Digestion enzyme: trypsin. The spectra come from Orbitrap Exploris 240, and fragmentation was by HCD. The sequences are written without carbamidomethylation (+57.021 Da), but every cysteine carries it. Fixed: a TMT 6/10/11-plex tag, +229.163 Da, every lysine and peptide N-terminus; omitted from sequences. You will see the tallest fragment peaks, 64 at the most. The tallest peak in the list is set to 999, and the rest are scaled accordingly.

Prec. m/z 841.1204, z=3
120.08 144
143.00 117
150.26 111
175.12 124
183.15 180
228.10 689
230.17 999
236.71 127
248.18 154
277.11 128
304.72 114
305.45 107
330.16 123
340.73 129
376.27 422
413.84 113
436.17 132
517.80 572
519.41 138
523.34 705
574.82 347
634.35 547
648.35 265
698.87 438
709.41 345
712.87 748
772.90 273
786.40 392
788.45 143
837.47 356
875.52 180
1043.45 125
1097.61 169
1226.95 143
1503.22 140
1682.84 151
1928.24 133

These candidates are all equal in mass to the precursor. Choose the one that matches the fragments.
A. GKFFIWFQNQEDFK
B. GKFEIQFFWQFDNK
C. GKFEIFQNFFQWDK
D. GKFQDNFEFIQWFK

The answer is GKFQDNFEFIQWFK, option D. For the b and y ions, the match counts are 2 for A, 1 for B, 1 for C and 10 for D.

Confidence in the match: confident, 99%
Identified fragments:
- 230.17: cleaved tag
- 712.87: b8^2
- 523.34: y2
- 517.80: b5^2
- 376.27: y1
- 786.40: b9^2
- 837.47: y4
- 574.82: b6^2
- 709.41: y3
- 648.35: b7^2
- 1097.61: y6
- 120.08: imm(F)
- 277.11: internal-FE